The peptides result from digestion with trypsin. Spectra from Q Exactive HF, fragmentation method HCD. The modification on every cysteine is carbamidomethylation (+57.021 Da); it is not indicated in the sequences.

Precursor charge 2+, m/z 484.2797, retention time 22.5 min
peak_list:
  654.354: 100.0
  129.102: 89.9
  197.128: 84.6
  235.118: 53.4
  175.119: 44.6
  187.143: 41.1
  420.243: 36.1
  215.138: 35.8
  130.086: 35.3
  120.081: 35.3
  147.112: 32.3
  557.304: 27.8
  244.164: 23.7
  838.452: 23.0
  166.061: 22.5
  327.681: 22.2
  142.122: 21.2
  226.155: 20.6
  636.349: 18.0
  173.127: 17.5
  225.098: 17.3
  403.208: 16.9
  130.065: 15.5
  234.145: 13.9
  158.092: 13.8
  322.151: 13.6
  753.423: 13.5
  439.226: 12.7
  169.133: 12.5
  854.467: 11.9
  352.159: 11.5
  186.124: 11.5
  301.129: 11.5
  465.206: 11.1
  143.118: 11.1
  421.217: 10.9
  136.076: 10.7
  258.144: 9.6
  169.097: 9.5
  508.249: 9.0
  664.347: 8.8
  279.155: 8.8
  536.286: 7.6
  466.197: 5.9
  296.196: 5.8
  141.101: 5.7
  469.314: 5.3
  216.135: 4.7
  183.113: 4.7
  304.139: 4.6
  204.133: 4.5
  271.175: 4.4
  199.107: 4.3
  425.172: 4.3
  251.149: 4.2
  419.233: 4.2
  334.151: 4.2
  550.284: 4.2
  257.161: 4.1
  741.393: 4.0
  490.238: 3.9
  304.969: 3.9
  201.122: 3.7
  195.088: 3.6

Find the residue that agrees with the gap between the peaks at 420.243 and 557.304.
Subtraction gives 137.061, which matches the residue mass of histidine (H) (137.059).

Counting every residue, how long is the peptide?
It contains 9 residues.

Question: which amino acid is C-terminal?
Lysine [K].

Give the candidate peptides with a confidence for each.
* ITVPHSVSK - very high

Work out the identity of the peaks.
147.112 y1; 234.145 y2; 420.243 y4; 557.304 y5; 279.155 y5^2; 654.354 y6; 327.681 y6^2; 753.423 y7; 854.467 y8; 215.138 b2; 129.102 y1-H2O; 130.086 y1-NH3; 216.135 y2-H2O; 636.349 y6-H2O; 197.128 b2-H2O; 296.196 b3-H2O; 187.143 a2; 173.127 internal TV-CO; 183.113 internal TV-H2O; 201.122 internal TV; 225.098 internal HS; 235.118 internal PH; 304.139 internal PHS-H2O; 322.151 internal PHS; 421.217 internal VPHS; 508.249 internal PHSVS

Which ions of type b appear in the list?
b2.